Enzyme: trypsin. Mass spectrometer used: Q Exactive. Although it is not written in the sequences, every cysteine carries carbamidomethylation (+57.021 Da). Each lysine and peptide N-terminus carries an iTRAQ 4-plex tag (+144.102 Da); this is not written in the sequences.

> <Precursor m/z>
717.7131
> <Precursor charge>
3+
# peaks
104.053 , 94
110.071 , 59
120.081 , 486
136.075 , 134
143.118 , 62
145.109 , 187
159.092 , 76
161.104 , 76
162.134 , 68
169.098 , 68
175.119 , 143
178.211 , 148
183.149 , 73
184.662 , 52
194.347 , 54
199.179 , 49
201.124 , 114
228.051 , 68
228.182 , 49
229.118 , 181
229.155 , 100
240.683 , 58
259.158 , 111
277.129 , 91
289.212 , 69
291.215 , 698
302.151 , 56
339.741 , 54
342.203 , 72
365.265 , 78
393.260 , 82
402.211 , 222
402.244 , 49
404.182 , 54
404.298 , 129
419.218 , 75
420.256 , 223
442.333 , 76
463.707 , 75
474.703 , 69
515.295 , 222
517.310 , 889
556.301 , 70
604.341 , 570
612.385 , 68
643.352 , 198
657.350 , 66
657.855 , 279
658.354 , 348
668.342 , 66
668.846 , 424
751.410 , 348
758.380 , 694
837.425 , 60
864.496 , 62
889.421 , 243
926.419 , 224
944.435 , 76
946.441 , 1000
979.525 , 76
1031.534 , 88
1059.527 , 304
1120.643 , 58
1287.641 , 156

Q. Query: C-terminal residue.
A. The residue is lysine (K).

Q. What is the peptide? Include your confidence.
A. EQLQDMGLIDLFSPEK - very high, 99%

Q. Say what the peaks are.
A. 104.05 imm. M, 120.08 imm. F, 145.11 tag ion, 201.12 ID-CO internal, 229.12 ID internal, 259.16 y3++, 291.22 y1, 302.15 MGL internal, 342.20 LID internal, 402.21 b2, 402.24 y2-H2O, 420.26 y2, 515.30 b3, 517.31 y3, 604.34 y4, 643.35 b4, 751.41 y5, 758.38 b5, 864.50 y6, 889.42 b6, 946.44 b7, 979.53 y7, 1031.53 a8, 1059.53 b8, 1287.64 b10

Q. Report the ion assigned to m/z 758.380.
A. Peak m/z 758.380 -> b5: the first 5 residues (EQLQD), charge 1+.